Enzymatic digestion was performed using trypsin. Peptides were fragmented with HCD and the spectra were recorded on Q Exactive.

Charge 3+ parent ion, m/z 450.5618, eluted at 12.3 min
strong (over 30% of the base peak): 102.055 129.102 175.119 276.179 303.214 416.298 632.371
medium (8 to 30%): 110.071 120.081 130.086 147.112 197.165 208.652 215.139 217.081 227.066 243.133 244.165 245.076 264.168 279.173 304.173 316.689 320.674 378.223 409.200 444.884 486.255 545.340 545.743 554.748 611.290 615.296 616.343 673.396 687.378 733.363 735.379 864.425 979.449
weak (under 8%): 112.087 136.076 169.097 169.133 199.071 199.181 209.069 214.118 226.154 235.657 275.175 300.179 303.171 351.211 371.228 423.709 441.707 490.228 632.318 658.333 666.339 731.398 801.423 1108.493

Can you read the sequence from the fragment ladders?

For the precursor at m/z 450.5618 in charge state 3+, the neutral mass is 1348.664 Da.

y series, C-terminal end first, starting from the mass of water plus a proton (19.018):
y1 175.119: +156.101 = R
y2 303.214: +128.095 = K
y3 416.298: +113.084 = L/I
y4 545.340: +129.042 = E
y5 632.371: +87.031 = S
y6 735.379: +103.008 = C
y7 864.425: +129.046 = E
y8 979.449: +115.024 = D
y9 1108.493: +129.044 = E
Between the last y ion and the whole peptide (MH+): 241.18 = a mass that would fit K + L/I

b series, read from the N-terminus, starting from a proton (1.007):
b? 371.228: +370.221 = unidentified residues
b? 486.255: +115.027 = D
b? 615.296: +129.041 = E

That gives [241.18]EDECSELKR; these steps do not settle the rest. L = Leu or Ile.

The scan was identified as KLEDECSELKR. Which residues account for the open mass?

Gap 241.18 -> KL (241.179)
Peptide mass: 1348.666 Da (calculated).

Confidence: secure
Ions assigned:
Imm-E	102.055
Imm-R-NH3	112.087
y1	175.119
internal-SE-H2O	199.071
y3(2+)	208.652
internal-LE-CO	215.139
internal-SE	217.081
internal-ED-H2O	227.066
internal-LE	243.133
internal-ED	245.076
y4-H2O(2+)	264.168
y2	303.214
y5(2+)	316.689
b3	371.228
y3	416.298
y7-H2O(2+)	423.709
prec-NH3(3+)	444.884
b4	486.255
y8(2+)	490.228
y4	545.340
y9-H2O(2+)	545.743
y9(2+)	554.748
y10(2+)	611.290
b5	615.296
y5	632.371
y6	735.379
y7	864.425
y8	979.449
y9	1108.493